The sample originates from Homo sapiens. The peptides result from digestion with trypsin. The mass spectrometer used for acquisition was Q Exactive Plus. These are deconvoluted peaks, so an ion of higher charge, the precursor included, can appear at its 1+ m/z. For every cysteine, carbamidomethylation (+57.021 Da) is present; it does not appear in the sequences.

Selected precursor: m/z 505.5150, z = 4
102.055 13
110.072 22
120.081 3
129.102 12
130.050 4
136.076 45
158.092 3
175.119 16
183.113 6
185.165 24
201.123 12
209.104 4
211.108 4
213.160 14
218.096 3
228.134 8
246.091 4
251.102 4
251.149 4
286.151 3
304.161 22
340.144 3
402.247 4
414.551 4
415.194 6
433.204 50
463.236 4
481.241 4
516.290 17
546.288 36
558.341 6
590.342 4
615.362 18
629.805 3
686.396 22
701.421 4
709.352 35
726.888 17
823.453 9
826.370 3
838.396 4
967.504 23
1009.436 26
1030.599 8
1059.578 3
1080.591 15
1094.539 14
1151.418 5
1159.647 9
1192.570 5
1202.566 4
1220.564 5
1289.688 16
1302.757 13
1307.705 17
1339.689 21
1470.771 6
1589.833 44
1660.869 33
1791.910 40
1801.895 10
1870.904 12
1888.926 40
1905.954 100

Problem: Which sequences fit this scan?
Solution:
  INMAHLCVIGSHAVNGVAR (99%)

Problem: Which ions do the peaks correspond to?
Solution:
immonium H 110.072
y1-NH3 158.092
y1 175.119
int(VI-CO) 185.165
int(AH) 209.104
b2-NH3 211.108
int(VI) 213.160
int(NM-CO) 218.096
b2 228.134
int(NM) 246.091
int(HL) 251.149
int(MAH) 340.144
y4 402.247
y5 516.290
y12²⁺ 590.342
y6 615.362
y7 686.396
y14²⁺ 726.888
y8 823.453
y10 967.504
y11 1080.591
y13 1339.689
y15 1589.833
y16 1660.869
y17 1791.910
y18-NH3 1888.926
y18 1905.954

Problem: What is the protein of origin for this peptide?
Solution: Glycogen phosphorylase, brain form (PYGB, P11216), residues 440 to 458.

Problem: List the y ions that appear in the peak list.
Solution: y1, y4, y5, y6, y7, y8, y10, y11, y12, y13, y14, y15, y16, y17 and y18.